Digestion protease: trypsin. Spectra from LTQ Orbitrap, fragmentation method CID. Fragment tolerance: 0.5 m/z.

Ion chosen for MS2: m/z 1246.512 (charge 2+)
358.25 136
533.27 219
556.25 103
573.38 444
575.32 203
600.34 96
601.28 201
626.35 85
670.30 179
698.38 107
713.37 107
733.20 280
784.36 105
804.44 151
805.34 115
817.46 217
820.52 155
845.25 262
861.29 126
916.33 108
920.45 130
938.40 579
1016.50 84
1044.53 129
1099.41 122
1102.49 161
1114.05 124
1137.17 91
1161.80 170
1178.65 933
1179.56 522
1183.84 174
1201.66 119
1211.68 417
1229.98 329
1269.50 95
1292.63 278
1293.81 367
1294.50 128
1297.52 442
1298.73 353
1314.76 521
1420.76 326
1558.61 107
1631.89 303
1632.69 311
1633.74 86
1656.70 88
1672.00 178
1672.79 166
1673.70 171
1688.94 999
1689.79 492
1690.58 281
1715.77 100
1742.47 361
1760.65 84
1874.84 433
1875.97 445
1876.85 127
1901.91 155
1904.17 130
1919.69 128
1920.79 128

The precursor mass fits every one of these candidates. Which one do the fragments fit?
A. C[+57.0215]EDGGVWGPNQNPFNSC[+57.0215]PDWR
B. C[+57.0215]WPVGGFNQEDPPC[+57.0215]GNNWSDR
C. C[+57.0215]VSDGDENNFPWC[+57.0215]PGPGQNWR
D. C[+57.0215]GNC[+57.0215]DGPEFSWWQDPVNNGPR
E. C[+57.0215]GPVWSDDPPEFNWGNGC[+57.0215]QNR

Answer: A, C[+57.0215]EDGGVWGPNQNPFNSC[+57.0215]PDWR.

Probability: 0.99
Ions assigned:
  573.38 y4
  600.34 b6-H2O
  733.20 y5
  804.44 b7
  820.52 y6
  845.25 y14^2
  861.29 b8
  938.40 y15^2
  1044.53 y18^2 or a10
  1178.65 y9
  1179.56 y9 13C
  1292.63 y10
  1314.76 b12
  1420.76 y11
  1558.61 b14
  1631.89 y13
  1632.69 y13 13C
  1688.94 y14
  1689.79 y14 13C
  1874.84 y15
  1875.97 y15 13C
  1901.91 b17-H2O
  1919.69 b17
  1920.79 b17 13C